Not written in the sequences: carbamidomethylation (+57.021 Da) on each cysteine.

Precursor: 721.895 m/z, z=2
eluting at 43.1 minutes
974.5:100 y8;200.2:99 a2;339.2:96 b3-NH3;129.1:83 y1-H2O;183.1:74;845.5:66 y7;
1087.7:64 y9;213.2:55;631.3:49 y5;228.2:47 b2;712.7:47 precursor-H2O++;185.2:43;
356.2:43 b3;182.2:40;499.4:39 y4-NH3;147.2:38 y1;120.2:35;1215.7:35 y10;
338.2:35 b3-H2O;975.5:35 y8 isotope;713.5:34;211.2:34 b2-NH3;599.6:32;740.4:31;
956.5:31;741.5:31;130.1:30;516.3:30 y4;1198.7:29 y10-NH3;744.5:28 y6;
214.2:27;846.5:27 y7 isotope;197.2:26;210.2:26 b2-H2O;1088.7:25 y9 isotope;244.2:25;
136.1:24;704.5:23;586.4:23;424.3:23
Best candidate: QVQIETLDQQLK
Confidence: 0.98
PTMs: none
Bonds covered: 8 of 11
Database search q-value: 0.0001
Species: Exaiptasia diaphana
Measured neutral mass: 1441.775 Da
Order not shown by the fragments: Q1-V2, Q9-L11

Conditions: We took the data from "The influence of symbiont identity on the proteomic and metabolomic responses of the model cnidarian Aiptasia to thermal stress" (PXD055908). This one is from Exaiptasia diaphana. Protein digestion was performed with trypsin. Spectra from Orbitrap Fusion Lumos, fragmentation method HCD. The fragment scans are low resolution (about ±0.5 m/z).